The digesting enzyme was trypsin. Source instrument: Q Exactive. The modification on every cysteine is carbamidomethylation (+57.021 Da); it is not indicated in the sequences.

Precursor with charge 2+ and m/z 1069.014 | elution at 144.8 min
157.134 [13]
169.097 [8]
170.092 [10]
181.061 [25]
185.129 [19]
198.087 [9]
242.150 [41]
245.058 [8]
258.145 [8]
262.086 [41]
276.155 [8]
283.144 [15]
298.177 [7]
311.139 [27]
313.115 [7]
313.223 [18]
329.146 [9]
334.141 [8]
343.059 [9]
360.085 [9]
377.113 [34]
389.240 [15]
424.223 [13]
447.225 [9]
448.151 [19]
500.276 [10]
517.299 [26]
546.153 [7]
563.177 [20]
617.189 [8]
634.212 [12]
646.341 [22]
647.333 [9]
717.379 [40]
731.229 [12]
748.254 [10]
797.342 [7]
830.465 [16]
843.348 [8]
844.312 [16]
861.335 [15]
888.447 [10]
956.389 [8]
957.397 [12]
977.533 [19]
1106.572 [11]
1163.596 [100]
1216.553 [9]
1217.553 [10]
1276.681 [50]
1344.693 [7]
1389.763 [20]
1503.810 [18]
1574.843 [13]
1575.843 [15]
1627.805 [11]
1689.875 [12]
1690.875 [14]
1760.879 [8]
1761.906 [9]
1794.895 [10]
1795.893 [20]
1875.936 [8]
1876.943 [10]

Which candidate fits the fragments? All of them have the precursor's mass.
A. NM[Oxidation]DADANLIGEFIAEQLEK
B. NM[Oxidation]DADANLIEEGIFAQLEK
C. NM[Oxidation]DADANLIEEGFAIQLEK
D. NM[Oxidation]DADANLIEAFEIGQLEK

A
Count the b and y ions that match: 22 for A, 18 for B, 18 for C and 18 for D.

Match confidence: confident
Peak identities:
- y10, 1163.596
- y11, 1276.681
- QL internal, 242.150
- b2, 262.086
- y6, 717.379
- b3, 377.113
- y4, 517.299
- y5, 646.341
- y12, 1389.763
- b5, 563.177
- IA internal, 185.129
- b4, 448.151
- y8, 977.533
- y13, 1503.810
- b8-NH3, 844.312
- y7, 830.465
- y3, 389.240
- b8, 861.335
- y14 M+1, 1575.843
- y15 M+1, 1690.875
- IA-CO internal, 157.134
- y14, 1574.843
- b9-NH3, 957.397
- b7-NH3, 731.229
- y15, 1689.875
- b6, 634.212
- y9, 1106.572
- y4-NH3, 500.276
- y17 M+1, 1876.943
- b7, 748.254
- AEQ internal, 329.146
- b2-CH4SO, 198.087
- b3-NH3, 360.085
- IGEF internal, 447.225
- b2-NH3, 245.058
- y2, 276.155
- y2-H2O, 258.145
- GEF internal, 334.141
- b6-NH3, 617.189
- y17, 1875.936
- b3-CH4SO, 313.115
- b5-NH3, 546.153
- b8-CH4SO, 797.342